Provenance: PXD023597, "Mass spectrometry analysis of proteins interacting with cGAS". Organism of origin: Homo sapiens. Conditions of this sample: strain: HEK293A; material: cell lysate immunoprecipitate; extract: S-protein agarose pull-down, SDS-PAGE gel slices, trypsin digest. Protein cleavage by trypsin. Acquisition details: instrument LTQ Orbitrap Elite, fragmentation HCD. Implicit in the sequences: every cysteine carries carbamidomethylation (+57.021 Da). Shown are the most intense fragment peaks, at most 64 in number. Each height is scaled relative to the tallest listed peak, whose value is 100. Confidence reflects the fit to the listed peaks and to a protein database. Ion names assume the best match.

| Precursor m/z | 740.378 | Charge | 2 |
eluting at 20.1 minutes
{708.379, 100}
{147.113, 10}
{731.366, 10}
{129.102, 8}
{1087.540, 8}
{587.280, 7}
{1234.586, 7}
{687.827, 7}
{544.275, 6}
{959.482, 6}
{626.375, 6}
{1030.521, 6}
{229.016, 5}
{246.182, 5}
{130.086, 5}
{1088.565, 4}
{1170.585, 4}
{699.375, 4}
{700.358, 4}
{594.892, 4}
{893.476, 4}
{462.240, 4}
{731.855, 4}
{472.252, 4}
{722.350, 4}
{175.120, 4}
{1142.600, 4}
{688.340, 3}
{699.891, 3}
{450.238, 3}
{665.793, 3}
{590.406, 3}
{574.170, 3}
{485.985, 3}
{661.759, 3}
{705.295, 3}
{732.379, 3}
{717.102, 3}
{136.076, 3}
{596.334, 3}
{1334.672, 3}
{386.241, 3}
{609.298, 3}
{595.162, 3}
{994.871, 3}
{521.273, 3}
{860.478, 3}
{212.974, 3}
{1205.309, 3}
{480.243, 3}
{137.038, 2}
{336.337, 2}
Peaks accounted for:
147.113  y1
246.182  y2
450.238  y4
521.273  y5
893.476  y9
472.252  b4
587.280  b5
700.358  b6
959.482  b9
480.243  b9(2+)
1030.521  b10
1087.540  b11
544.275  b11(2+)
1234.586  b12
129.102  y1-H2O
130.086  y1-NH3
386.241  y4-CH4SO
708.379  precursor-CH4SO(2+)
731.366  precursor-H2O(2+)
Candidate peptides:
1. LSRDDISTAAGM[Oxidation]VK, almost certain, 99%
Formula: C60H106N18O23S
Theoretical neutral mass: 1478.7399 Da
Matched intensity: 64%
Backbone bonds with an ion: 8 of 13
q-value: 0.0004
From protein: Cyclic GMP-AMP synthase (CGAS, Q8N884)
Position in protein: 174-187
Observed mass: 1478.741 Da